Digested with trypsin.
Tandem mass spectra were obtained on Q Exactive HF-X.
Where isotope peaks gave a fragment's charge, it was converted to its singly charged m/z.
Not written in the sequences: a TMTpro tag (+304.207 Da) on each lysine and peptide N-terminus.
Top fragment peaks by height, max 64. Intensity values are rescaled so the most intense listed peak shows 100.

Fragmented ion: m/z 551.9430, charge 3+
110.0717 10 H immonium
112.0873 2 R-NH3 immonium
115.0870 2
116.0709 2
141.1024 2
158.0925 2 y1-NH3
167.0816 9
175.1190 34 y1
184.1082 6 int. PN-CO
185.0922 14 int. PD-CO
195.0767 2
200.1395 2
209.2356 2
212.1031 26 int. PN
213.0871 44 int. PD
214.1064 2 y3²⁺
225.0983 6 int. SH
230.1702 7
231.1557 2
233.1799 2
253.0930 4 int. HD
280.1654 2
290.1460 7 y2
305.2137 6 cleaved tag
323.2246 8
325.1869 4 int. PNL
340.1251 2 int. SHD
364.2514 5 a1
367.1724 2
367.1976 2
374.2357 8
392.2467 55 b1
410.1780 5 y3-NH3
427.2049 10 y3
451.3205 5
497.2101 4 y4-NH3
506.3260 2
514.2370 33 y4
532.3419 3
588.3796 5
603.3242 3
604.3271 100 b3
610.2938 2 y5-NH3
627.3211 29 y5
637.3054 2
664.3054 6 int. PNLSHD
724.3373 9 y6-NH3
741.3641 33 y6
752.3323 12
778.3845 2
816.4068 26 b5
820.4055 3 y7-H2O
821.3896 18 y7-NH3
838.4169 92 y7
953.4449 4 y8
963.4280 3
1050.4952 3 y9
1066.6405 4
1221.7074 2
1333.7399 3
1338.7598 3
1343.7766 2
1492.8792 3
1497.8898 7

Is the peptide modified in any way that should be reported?
Nope.

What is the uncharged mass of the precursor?
1652.807 Da, which is the difference m/z − 1.00728 multiplied by 3.

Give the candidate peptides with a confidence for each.
SPDPDPNLSHDR
Assignment confidence: 0.99
Other candidates: none close